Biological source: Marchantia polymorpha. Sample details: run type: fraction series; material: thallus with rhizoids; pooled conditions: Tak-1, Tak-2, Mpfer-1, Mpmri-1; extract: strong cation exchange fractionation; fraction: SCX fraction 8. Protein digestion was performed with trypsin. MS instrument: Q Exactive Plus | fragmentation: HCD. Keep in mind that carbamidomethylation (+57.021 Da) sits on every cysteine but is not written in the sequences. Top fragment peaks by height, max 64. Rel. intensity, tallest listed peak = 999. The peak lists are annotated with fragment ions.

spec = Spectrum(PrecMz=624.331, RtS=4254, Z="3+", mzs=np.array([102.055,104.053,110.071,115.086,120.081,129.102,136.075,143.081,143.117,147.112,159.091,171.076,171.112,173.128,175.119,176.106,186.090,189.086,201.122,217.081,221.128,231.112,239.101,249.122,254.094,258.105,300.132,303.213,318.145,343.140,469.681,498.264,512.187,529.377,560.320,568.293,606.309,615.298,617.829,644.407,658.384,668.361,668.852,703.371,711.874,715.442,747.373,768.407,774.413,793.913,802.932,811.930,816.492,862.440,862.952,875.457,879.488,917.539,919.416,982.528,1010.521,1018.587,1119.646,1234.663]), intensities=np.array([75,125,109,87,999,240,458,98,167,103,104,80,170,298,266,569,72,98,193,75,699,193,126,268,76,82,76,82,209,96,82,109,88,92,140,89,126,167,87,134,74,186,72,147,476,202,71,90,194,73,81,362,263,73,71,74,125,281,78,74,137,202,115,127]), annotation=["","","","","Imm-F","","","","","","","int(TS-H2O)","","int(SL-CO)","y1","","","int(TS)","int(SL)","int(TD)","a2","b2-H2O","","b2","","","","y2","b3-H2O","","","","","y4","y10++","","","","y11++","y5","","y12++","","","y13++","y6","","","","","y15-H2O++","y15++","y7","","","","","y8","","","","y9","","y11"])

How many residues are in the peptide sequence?
The peptide has 17 residues.

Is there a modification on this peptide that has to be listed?
No modifications to list.

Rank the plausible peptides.
1) FTSLSTDTTTTADLIKR, 99%

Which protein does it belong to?
mitochondrial processing peptidase (AXG93_3873s1270, A0A176VI01), residues 261 to 277.